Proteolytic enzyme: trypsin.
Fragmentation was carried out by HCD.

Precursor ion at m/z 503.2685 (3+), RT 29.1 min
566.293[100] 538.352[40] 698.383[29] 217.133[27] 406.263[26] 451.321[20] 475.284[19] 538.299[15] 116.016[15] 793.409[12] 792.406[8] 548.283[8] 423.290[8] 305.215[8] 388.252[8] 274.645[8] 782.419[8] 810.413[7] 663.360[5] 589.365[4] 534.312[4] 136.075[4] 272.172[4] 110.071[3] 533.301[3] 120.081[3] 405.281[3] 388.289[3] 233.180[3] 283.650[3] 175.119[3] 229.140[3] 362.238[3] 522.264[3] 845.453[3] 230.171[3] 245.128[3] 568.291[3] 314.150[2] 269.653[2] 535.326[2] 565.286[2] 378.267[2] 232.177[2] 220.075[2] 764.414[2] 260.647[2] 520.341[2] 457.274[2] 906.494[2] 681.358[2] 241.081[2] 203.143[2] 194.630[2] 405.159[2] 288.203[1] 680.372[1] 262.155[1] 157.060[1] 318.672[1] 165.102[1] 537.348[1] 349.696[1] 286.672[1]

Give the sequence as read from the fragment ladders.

With a charge of 3+, the precursor at m/z 503.2685 amounts to 1506.784 Da as a neutral molecule.

y series, read from the C-terminus, beginning at water plus a proton (19.018):
y1 451.321: +432.303 = K(+304.21)
y2 538.352: +87.031 = S
y3 698.383: +160.031 = C(+57.02)
y4 845.453: +147.070 = F
MH+ - last y ion: 662.34 = an open gap

Beginning at a proton (1.007), read the b ions from the N-terminus:
b1 406.263: +405.256 = T with the terminal +304.21
b2 566.293: +160.030 = C(+57.02)
b4 810.413: +244.120 = a gap (could be F + P, or L/I + M, in either order)
Remaining mass between the last b ion and MH+ - H2O: 679.37 = an open gap

The complement of y 845.453 lies 97.05 from b 566.293: P

The matching peptide is [TMTpro]-TC[Carbamidomethyl]PFC[Carbamidomethyl]SK[TMTpro]; 1506.782 Da is its calculated mass.

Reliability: 99%
Explained peaks:
- b2, 566.293
- y2, 538.352
- y3, 698.383
- internal PF-CO, 217.133
- b1, 406.263
- y1, 451.321
- a2, 538.299
- b4-H2O, 792.406
- b2-H2O, 548.283
- tag ion, 305.215
- a4, 782.419
- b4, 810.413
- imm F, 120.081
- y4, 845.453
- internal PF, 245.128
- a1, 378.267
- y2-H2O, 520.341
- y3-NH3, 681.358
- internal C[Carbamidomethyl]PF, 405.159
- y3-H2O, 680.372
- y3++, 349.696